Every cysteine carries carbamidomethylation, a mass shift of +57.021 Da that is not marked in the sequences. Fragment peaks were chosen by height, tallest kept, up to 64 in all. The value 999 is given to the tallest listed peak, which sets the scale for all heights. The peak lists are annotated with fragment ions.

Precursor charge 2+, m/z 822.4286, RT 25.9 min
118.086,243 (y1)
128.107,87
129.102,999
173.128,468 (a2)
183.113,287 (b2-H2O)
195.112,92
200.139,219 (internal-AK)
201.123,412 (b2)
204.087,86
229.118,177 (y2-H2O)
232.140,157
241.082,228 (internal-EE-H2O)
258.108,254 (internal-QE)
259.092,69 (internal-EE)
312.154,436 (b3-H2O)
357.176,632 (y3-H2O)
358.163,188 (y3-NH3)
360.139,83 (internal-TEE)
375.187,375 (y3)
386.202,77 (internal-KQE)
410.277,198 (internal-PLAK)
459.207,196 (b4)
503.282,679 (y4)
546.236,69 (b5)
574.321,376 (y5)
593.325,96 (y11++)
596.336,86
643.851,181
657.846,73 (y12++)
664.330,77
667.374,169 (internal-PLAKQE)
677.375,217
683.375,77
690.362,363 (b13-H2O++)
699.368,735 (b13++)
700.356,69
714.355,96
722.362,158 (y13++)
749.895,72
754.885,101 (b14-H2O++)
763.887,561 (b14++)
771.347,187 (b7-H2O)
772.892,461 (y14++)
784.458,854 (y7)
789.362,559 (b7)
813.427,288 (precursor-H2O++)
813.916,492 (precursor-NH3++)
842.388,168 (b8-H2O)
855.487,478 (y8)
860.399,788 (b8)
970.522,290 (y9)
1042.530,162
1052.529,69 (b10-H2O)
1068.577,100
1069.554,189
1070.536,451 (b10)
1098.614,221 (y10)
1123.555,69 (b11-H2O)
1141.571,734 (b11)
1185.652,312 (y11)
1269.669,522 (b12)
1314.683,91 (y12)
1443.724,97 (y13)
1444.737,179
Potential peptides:
1. VTEESKDAPLAKQEV (almost certain, 99%)
Formula: C70H118N18O27; Mass error: +0.8 ppm; Share of listed intensity explained: 84%; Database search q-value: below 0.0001; Source protein: Transcription factor BTF3 (100114193, A0A7M7GC88); Order not fixed by the main ion series: P9-L10

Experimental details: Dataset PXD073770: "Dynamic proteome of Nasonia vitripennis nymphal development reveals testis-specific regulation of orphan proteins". The origin of the sample is Nasonia vitripennis. Proteins were digested with trypsin. Measured on Q Exactive HF.